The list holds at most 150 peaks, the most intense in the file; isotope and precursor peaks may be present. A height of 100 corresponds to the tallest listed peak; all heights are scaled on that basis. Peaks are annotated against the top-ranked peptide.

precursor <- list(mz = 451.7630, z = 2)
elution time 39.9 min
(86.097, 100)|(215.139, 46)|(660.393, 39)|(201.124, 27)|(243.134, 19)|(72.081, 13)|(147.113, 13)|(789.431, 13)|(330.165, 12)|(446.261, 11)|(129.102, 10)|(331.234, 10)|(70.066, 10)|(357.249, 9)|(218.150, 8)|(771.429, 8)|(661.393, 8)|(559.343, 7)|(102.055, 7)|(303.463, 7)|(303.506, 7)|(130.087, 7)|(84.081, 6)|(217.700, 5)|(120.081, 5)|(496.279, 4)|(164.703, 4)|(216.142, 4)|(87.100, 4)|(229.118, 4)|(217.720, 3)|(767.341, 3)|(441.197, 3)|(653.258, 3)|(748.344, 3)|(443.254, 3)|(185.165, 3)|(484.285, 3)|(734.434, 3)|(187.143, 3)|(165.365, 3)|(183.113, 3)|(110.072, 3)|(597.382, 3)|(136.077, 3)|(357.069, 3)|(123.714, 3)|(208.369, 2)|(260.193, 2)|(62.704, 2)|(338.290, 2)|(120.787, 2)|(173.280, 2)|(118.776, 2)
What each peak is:
- y1, 147.11
- y2, 218.15
- y3, 331.23
- y4, 446.26
- y5, 559.34
- y6, 660.39
- y7, 789.43
- b2, 243.13
- y1-H2O, 129.10
- y1-NH3, 130.09
- y2-NH3, 201.12
- y7-H2O, 771.43
- a2, 215.14
- prec-NH3^2, 443.25
- internal LD, 229.12
- internal TLD, 330.17
- K-NH3 immonium, 84.08
- L/I immonium, 86.10
- E immonium, 102.06
- L/I immonium+i, 87.10
- a2+i, 216.14
- y6+i, 661.39
Possible identities:
1. LETLDLAK	almost certain
Modifications: none; Monoisotopic mass: 901.5120 Da; Error: -0.7 ppm; Explained intensity: 74%; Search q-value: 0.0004; Protein match: Dynein axonemal assembly factor 1 homolog (sds22, Q9U3W5); Location: 239-246; Precursor neutral mass: 901.511 Da; Stretches of unproven order: none

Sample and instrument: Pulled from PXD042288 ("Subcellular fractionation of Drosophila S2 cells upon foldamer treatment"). Origin (species): Drosophila melanogaster. The peptides result from digestion with trypsin. Spectra from Q Exactive HF, fragmentation method HCD.